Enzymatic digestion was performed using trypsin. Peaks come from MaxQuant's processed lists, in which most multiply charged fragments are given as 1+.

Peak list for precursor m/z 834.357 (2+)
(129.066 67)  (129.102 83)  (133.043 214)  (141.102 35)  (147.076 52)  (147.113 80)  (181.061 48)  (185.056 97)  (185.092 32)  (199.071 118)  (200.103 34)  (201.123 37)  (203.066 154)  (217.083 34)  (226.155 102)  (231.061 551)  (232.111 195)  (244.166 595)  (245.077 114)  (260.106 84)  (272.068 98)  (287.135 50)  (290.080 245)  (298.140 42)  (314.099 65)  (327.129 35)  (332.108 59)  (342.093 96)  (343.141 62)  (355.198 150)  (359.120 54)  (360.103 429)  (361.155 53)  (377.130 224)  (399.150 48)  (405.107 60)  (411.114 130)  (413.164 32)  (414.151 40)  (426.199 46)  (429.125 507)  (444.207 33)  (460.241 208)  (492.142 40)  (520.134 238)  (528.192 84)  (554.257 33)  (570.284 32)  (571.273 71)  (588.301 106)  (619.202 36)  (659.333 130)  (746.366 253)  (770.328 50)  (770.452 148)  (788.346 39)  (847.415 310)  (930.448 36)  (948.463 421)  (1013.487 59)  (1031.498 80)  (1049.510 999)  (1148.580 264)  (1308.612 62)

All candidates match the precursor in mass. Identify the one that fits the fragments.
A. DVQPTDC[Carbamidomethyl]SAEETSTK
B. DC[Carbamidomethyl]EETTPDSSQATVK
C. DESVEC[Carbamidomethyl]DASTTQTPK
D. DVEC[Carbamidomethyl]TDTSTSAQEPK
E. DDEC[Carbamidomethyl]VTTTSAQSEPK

E, i.e. DDEC[Carbamidomethyl]VTTTSAQSEPK. Matched b and y ion counts: 1 for A, 2 for B, 5 for C, 5 for D and 15 for E.

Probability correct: 99%
Annotated peaks:
  129.102 y1-H2O
  133.043 immonium C(cam)
  147.113 y1
  199.071 internal SE-H2O
  200.103 internal AQ
  201.123 internal VT
  203.066 a2
  217.083 internal SE
  226.155 y2-H2O
  231.061 b2
  232.111 internal C[Carbamidomethyl]V-CO
  244.166 y2
  245.077 internal DE
  260.106 internal C[Carbamidomethyl]V
  272.068 internal EC[Carbamidomethyl]-H2O
  287.135 internal SAQ
  290.080 internal EC[Carbamidomethyl]
  332.108 a3
  342.093 b3-H2O
  343.141 internal C[Carbamidomethyl]VT-H2O
  355.198 y3-H2O
  360.103 b3
  361.155 internal C[Carbamidomethyl]VT
  405.107 internal DEC[Carbamidomethyl]
  460.241 y4
  492.142 a4
  520.134 b4
  570.284 y5-H2O
  571.273 y5-NH3
  588.301 y5
  619.202 b5
  659.333 y6
  746.366 y7
  847.415 y8
  930.448 y9-H2O
  948.463 y9
  1031.498 y10-H2O
  1049.510 y10
  1148.580 y11
  1308.612 y12